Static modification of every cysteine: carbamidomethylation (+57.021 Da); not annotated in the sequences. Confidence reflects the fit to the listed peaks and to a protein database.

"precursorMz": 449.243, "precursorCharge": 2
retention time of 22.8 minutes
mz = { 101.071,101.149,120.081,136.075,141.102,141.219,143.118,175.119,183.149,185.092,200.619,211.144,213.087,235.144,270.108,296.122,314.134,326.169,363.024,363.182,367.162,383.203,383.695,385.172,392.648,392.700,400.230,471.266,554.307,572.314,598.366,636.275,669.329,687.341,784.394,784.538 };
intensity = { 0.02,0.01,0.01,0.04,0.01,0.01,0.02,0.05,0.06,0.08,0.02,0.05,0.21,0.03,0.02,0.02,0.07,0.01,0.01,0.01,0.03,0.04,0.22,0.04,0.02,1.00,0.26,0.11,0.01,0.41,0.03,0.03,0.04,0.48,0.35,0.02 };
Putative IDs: {"IPDTAPQR": "99%"}
Elemental formula: C38H64N12O13
Calculated mass: 896.4716 Da
Intensity explained: 92%
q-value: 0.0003
Neutral mass: 896.471 Da
Marked peaks:
* 175.12 = y1
* 400.23 = y3
* 471.27 = y4
* 572.31 = y5
* 687.34 = y6
* 784.39 = y7
* 392.70 = y7^2+
* 211.14 = b2
* 326.17 = b3
* 383.20 = y3-NH3
* 554.31 = y5-H2O
* 669.33 = y6-H2O
* 383.70 = y7-H2O^2+
* 183.15 = a2
* 185.09 = int(PD-CO)
* 213.09 = int(PD)
* 296.12 = int(PDT-H2O)
* 314.13 = int(PDT)
* 385.17 = int(PDTA)
* 101.07 = imm. Q

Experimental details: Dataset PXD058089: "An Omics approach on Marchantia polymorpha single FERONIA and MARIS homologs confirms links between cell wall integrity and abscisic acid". The sample was taken from Marchantia polymorpha. Sample conditions: run type: fraction series; material: thallus with rhizoids; pooled conditions: Tak-1, Tak-2, Mpfer-1, Mpmri-1; extract: strong cation exchange fractionation; fraction: SCX fraction 5. Digested with trypsin. Which instrument and fragmentation? Q Exactive Plus and HCD.